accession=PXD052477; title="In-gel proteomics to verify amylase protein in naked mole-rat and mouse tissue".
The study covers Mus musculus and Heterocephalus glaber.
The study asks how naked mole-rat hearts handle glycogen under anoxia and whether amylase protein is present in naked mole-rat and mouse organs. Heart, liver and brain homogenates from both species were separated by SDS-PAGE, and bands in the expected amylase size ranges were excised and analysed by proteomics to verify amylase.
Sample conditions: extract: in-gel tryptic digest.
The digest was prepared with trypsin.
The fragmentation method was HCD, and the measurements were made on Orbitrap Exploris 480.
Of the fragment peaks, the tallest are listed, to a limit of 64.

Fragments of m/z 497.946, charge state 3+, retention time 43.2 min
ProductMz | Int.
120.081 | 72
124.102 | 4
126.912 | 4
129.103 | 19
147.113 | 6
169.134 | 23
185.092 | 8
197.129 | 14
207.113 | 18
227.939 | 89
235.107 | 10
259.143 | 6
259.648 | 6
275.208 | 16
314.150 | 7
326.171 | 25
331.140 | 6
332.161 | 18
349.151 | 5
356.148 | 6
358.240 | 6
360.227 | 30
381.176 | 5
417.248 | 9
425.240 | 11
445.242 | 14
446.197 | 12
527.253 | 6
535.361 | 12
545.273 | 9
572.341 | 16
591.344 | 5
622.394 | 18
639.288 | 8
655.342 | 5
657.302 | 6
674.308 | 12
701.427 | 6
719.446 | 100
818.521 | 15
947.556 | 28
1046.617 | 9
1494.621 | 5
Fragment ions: y1 (147.113), y2 (275.208), y4 (535.361), y5 (622.394), y6 (719.446), y6 2+ (360.227), y7 (818.521), y8 (947.556), y9 (1046.617), y10 2+ (572.341), b2 (235.107), b3 (349.151), b4 (446.197), b5 (545.273), b6 (674.308), y1-H2O (129.103), y6-H2O (701.427), b3-H2O (331.140), a2 (207.113), int. PV-CO (169.134), int. PS (185.092), int. PV (197.129), int. PSF-H2O (314.150), int. PVE (326.171), int. PSF (332.161), int. PVEV (425.240), int. PSFL (445.242), immonium F (120.081)
First choice: FSNPVEVPSFLKK (confidence 99%)
Mods: none
Bonds covered: 10 of 12
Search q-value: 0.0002
Measured neutral mass: 1490.816 Da